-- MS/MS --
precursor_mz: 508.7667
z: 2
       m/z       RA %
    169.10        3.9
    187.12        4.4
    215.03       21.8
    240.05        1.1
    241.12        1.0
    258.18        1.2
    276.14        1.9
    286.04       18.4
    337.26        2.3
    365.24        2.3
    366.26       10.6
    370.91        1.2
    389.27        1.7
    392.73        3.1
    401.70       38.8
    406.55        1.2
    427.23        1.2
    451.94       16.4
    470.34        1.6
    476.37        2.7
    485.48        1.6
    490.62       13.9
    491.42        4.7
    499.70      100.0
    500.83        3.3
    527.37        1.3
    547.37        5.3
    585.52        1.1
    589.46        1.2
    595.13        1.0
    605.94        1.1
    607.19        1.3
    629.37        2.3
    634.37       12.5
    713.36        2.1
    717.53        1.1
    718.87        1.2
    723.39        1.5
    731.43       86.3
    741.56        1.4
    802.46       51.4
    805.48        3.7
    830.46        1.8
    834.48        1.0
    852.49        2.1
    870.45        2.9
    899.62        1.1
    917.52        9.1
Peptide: VDAPSGTLEK (0.99)
Mods: none
Calculated mass: 1015.5186 Da
Mass error: +0.3 ppm
Matched intensity: 82%
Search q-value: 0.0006
From protein: 4-hydroxy-tetrahydrodipicolinate reductase (dapB, A6QGU7)
Protein's organism: Staphylococcus aureus
Measured neutral mass: 1015.519 Da
Residues whose order the peaks leave open: G6-T7, L8-E9
Peak labels:
- 187.12: a2
- 215.03: b2
- 286.04: b3
- 365.24: b4-H2O
- 366.26: y7²⁺
- 389.27: y3
- 392.73: y8-H2O²⁺
- 401.70: y8²⁺
- 499.70: parent-H2O²⁺
- 547.37: y5
- 634.37: y6
- 731.43: y7
- 802.46: y8
- 852.49: b9-H2O
- 870.45: b9
- 917.52: y9

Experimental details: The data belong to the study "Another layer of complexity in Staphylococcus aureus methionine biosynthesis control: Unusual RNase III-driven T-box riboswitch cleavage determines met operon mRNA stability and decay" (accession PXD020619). The sample was obtained from Staphylococcus aureus subsp. aureus str. Newman. Sample details: strain: Newman; material: cells; medium: chemically defined medium without methionine; treatment: methionine addition after methionine deprivation; dose: 10 mM methionine. Digestion: trypsin. Fragment tolerance: 0.5 m/z.